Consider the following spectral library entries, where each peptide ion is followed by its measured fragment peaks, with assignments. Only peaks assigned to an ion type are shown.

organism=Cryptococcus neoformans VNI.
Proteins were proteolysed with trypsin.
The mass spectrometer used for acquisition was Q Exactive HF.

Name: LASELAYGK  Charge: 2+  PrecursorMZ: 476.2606
84.045 [2] imm(E-H2O)
84.081 [4] imm(K-NH3)
86.097 [100] imm(L/I)
129.102 [13] y1-H2O
130.087 [2] y1-NH3
131.082 [2] AS-CO internal
136.076 [26] imm(Y)
147.113 [7] y1
157.134 [60] a2
159.077 [1] AS internal
185.129 [54] b2
186.124 [1] y2-H2O
187.108 [2] y2-NH3
189.087 [2] SE-CO internal
199.072 [2] SE-H2O internal
204.134 [9] y2
207.113 [41] AY-CO internal
217.082 [5] SE internal
235.108 [13] AY internal
272.160 [3] b3
330.165 [2] SEL internal
367.198 [12] y3
375.196 [3] y7-H2O(2+)
383.193 [3] b4-H2O
401.203 [4] b4
438.235 [9] y4
467.256 [5] precursor-H2O(2+)
551.319 [10] y5
680.363 [3] y6
767.394 [24] y7
820.419 [2] y8-H2O
838.431 [5] y8
Est. probability: 99%

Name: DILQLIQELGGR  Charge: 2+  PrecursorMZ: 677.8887
84.045 [6] imm(E-H2O)
86.097 [100] imm(L/I)
101.071 [12] imm(Q)
102.055 [4] imm(E)
175.119 [4] y1
201.123 [42] a2
227.174 [4] IL internal
229.118 [48] b2
232.140 [11] y2
242.149 [46] LQ internal
243.134 [4] EL internal
289.161 [26] y3
342.201 [20] b3
355.233 [9] ILQ internal
402.246 [14] y4
470.260 [20] b4
531.287 [14] y5
583.344 [19] b5
659.345 [27] y6
772.427 [23] y7
Est. probability: 99%

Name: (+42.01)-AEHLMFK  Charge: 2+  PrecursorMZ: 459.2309
84.045 [9] imm(E-H2O)
84.081 [43] imm(K-NH3)
86.060 [22] a1
86.097 [24] imm(L/I)
101.108 [6] imm(K)
102.055 [50] imm(E)
104.053 [6] imm(M)
110.071 [44] imm(H)
114.055 [48] b1
120.081 [45] imm(F)
129.102 [89] y1-H2O
130.086 [49] y1-NH3
147.113 [100] y1
243.097 [5] b2
249.097 [5] EH-H2O internal
251.149 [4] HL internal
267.109 [8] EH internal
276.170 [7] y2-H2O
294.181 [50] y2
338.185 [27] y5(2+)
352.161 [8] a3
380.156 [52] b3
382.190 [4] HLM internal
393.701 [15] y6-H2O(2+)
402.706 [10] y6(2+)
425.221 [27] y3
450.225 [9] precursor-H2O(2+)
465.244 [5] a4
493.240 [66] b4
538.305 [28] y4
624.280 [40] b5
675.364 [18] y5
743.351 [4] a6
771.348 [6] b6
804.405 [4] y6
Est. probability: 99%